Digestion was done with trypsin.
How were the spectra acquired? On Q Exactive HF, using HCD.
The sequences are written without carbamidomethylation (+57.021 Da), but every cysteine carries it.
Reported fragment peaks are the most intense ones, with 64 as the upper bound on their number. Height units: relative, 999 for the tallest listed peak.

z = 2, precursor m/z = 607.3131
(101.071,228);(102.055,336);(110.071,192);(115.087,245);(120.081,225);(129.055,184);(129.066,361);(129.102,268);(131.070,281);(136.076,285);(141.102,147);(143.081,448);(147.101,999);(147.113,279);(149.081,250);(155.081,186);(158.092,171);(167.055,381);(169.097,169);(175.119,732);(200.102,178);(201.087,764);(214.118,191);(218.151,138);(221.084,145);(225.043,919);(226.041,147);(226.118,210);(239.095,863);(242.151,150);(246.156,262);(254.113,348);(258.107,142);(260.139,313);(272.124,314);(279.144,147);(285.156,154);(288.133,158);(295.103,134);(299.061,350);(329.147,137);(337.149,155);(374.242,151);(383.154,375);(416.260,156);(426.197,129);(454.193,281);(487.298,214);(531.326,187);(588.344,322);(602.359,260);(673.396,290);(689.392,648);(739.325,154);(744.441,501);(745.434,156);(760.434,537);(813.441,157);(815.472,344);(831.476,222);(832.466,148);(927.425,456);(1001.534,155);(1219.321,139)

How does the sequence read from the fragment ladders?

Neutral mass 1212.612 Da (precursor m/z 607.3131, 2+).

From a start of water plus a proton (19.018), the y ions read from the C-terminal end:
y1 175.119: +156.101 = R
y2 246.156: +71.037 = A
y4 416.260: +170.104 = a gap that fits A + V, or G + L/I (order open)
y5 487.298: +71.038 = A
y6 588.344: +101.046 = T
y7 689.392: +101.048 = T
y8 760.434: +71.042 = A
y9 831.476: +71.042 = A
What remains between the final y ion and the whole peptide (MH+)? 382.14 = residues not identified by this step

Take a proton (1.007) as the start and read the b series from the N-terminus:
b 254.113: +253.106 = residues not identified by this step
b 383.154: +129.041 = E
b 454.193: +71.039 = A

Putting the steps together: [253.106 Da]EAATTA[170.104 Da]AR. This is not a full sequence.

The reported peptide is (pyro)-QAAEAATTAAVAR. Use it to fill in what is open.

(pyro)-QAA weighs 253.106, for the gap of 253.106.
AV weighs 170.106, for the gap of 170.104.
Calculated mass 1212.610 Da; observed 1212.612 Da.

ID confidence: 0.99
Marked peaks:
ion	m/z
y1+	175.119
y2+	246.156
y4+	416.260
y5+	487.298
y6+	588.344
y7+	689.392
y8+	760.434
y9+	831.476
b3+	254.113
b4+	383.154
b5+	454.193
y1-NH3+	158.092
a2+	155.081
a3+	226.118
a5+	426.197
internal-AAV	242.151
internal-AAE	272.124
imm Q	101.071
imm E	102.055